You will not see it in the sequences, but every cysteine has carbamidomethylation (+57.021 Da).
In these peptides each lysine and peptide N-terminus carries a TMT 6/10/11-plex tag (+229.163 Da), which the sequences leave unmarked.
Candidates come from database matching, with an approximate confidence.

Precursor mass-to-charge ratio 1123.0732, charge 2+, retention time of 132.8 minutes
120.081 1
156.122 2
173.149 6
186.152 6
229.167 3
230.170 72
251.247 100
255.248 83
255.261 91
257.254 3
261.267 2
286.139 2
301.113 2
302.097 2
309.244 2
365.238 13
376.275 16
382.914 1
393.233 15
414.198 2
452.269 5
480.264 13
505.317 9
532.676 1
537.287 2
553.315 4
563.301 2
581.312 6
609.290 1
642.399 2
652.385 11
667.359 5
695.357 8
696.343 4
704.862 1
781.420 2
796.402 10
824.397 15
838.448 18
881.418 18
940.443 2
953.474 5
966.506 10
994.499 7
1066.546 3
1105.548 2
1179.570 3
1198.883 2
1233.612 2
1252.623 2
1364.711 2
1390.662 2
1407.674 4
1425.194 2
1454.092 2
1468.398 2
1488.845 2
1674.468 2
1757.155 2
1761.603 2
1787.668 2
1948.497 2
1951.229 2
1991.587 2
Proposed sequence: YSTNEGLQGLDGEFEK
Reliability: 0.99
Competing matches: none close
Chemical formula: C93[13C]8H155N21[15N]2O34; Theoretical neutral mass: 2244.1316 Da; Explained intensity: 44%; Backbone bonds with an ion: 13 of 15; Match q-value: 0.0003; Neutral mass: 2244.132 Da; Order not fixed by the main ion series: Q8-L10
Fragment matches:
120.081 1 immonium F
156.122 2 n/a
173.149 6 n/a
186.152 6 n/a
229.167 3 n/a
230.170 72 whole tag
251.247 100 n/a
255.248 83 n/a
255.261 91 n/a
257.254 3 n/a
261.267 2 n/a
286.139 2 internal GLD
301.113 2 internal NEG
302.097 2 internal DGE
309.244 2 n/a
365.238 13 a1
376.275 16 y1
382.914 1 n/a
393.233 15 b1
414.198 2 internal NEGL
452.269 5 a2
480.264 13 b2
505.317 9 y2
532.676 1 n/a
537.287 2 n/a
553.315 4 a3
563.301 2 b3-H2O
581.312 6 b3
609.290 1 n/a
642.399 2 n/a
652.385 11 y3
667.359 5 a4
695.357 8 b4
696.343 4 n/a
704.862 1 n/a
781.420 2 y4
796.402 10 a5
824.397 15 b5
838.448 18 y5
881.418 18 b6
940.443 2 n/a
953.474 5 y6
966.506 10 a7
994.499 7 b7
1066.546 3 n/a
1105.548 2 n/a
1179.570 3 n/a
1198.883 2 n/a
1233.612 2 n/a
1252.623 2 n/a
1364.711 2 y10
1390.662 2 b11-NH3
1407.674 4 n/a
1425.194 2 n/a
1454.092 2 n/a
1468.398 2 n/a
1488.845 2 n/a
1674.468 2 n/a
1757.155 2 n/a
1761.603 2 n/a
1787.668 2 n/a
1948.497 2 n/a
1951.229 2 n/a
1991.587 2 n/a

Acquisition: The sample material stems from Mytilus galloprovincialis. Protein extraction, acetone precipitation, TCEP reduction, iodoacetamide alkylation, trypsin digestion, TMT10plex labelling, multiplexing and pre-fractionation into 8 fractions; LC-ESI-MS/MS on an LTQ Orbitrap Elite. Recorded for this sample: material: oocytes; multiplexed conditions: seawater control, DMSO 1.5 M, ethylene glycol 1.5 M, each cryoprotectant with flash freezing or monitored slow freezing; fraction: 3. Digest: trypsin. The mass spectrometer was LTQ Orbitrap Elite.